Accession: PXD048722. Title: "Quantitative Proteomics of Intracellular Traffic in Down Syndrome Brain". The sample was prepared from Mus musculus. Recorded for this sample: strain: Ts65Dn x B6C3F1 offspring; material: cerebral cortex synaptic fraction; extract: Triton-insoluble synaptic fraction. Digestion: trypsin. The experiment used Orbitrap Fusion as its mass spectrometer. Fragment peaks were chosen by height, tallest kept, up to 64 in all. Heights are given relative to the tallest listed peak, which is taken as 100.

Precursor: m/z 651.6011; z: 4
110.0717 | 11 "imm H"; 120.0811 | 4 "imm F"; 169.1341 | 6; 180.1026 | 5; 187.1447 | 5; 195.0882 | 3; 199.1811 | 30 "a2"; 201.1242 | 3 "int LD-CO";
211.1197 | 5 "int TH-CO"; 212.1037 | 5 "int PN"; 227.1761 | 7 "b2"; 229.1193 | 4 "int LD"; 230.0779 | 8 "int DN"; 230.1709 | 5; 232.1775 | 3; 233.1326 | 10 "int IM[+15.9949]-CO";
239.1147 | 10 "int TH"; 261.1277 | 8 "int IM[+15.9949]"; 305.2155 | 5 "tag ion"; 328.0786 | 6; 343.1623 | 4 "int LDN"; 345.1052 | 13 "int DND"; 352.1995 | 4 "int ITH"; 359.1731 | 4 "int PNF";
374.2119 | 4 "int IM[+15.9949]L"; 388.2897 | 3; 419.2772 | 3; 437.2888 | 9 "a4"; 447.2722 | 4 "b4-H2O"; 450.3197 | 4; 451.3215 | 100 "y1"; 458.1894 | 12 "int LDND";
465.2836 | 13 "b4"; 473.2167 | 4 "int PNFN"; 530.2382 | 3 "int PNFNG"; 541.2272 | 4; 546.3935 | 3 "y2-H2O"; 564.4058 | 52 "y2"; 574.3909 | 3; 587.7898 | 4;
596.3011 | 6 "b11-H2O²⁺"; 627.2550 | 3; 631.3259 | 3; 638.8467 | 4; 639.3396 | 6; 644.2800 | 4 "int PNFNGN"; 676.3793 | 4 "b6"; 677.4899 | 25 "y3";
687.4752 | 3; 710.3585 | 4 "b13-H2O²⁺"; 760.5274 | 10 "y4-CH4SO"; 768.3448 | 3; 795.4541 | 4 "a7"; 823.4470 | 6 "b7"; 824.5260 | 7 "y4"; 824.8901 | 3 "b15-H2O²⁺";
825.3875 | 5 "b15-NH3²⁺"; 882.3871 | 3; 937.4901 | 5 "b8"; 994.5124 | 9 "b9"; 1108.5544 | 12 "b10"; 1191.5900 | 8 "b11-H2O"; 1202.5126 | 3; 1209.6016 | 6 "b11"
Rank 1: IITHPNFNGNTLDNDIM[+15.9949]LIK[+304.2071]
Certainty: confident, 99%
Formula: C109[13C]7H188N28[15N]2O35S; Bond coverage: 12 of 19; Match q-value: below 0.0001; Species: Sus scrofa; Measured neutral mass: 2602.375 Da